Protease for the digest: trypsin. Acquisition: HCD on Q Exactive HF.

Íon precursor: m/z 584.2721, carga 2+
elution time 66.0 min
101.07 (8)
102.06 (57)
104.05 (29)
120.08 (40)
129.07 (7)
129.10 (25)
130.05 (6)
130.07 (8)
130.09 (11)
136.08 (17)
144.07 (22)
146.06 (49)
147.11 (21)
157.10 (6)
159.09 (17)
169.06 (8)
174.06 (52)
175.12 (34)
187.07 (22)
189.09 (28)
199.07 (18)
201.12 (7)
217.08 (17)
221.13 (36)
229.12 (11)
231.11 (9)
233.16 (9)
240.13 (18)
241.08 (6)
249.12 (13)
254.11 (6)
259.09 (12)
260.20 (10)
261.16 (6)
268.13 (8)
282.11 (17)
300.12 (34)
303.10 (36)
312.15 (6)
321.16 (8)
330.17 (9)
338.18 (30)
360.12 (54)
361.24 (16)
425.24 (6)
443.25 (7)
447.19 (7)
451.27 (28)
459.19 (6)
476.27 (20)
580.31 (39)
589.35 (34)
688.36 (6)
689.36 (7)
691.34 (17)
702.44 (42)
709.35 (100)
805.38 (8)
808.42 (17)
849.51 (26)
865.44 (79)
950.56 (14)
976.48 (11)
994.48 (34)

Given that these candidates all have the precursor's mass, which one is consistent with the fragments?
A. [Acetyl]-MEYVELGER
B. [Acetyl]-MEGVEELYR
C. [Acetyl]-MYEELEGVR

It is B, [Acetyl]-MEGVEELYR. b and y ion matches: 5 for A, 12 for B and 3 for C.

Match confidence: 0.99
Ion assignments:
102.06,imm E
104.05,imm M
129.10,internal-GV-CO
136.08,imm Y
146.06,a1
157.10,internal-GV
169.06,internal-EG-H2O
174.06,b1
175.12,y1
187.07,internal-EG
201.12,internal-VE-CO
229.12,internal-VE
241.08,internal-EE-H2O
259.09,internal-EE
303.10,b2
321.16,y2-NH3
338.18,y2
360.12,b3
451.27,y3
459.19,b4
580.31,y4
691.34,y5-H2O
709.35,y5
808.42,y6
865.44,y7
976.48,y8-H2O
994.48,y8
Apparently also in the isolation window: DTTFILDTLK, charge 2, m/z 583.82; its peaks: y1 147.11, b2 217.08, y2 260.20, y3 361.24, y4 476.27, y5 589.35, y6 702.44, y7 849.51, y8 950.56